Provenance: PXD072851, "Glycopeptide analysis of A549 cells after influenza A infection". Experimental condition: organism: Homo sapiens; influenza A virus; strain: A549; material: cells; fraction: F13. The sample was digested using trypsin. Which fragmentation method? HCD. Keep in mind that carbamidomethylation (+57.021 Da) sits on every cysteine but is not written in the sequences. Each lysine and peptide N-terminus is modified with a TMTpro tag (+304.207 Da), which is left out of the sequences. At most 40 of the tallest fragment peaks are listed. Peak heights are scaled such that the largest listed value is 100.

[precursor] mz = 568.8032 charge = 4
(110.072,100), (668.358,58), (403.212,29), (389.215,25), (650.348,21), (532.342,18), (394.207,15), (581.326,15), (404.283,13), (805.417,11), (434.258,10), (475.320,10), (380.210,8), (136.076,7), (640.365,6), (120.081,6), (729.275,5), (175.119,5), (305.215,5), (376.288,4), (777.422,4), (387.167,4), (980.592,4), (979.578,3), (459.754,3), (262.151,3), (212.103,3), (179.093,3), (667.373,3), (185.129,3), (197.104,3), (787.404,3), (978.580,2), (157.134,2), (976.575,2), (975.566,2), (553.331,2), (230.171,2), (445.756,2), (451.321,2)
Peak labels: {"136.076": "imm(Y)", "175.119": "y1", "262.151": "y2", "305.215": "tag ion", "376.288": "a1", "404.283": "b1", "475.320": "b2", "532.342": "b3", "729.275": "y7"}
Suggested sequence: VAGPNGYAILLAVPGSSDSR, carrying an aluminium ion in place of three protons (+23.958 Da) at an undetermined site
Certainty: 40%
Other contenders: none found